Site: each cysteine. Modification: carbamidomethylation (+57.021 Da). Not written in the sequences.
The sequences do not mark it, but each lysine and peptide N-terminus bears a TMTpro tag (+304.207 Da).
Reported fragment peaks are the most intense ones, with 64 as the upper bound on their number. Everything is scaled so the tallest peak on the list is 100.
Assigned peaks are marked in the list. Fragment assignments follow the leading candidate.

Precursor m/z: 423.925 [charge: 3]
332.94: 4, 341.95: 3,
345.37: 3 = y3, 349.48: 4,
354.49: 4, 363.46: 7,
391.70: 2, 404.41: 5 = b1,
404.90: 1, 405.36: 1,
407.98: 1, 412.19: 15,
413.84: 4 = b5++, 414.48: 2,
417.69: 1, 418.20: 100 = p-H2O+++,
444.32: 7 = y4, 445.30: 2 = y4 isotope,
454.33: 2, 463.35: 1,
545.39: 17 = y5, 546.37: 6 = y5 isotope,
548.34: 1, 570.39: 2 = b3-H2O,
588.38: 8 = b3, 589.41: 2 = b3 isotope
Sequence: VPSHTVVAR (99%)
Molecular formula: C50[13C]7H97N15[15N]2O15
Backbone bonds with an ion: 5 of 8
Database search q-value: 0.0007
Residues whose order the peaks leave open: P2-S3, V7-R9

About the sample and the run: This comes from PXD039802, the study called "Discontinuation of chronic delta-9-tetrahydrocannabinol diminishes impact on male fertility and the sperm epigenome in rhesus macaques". The sample was prepared from Macaca mulatta. The sample: run type: fraction series; material: seminal fluid; mixed conditions: pre-THC, moderate THC, heavy THC and post-discontinuation samples plus pooled reference. Protease used: trypsin. Instrument | Orbitrap Fusion. Fragment tolerance: 0.5 m/z.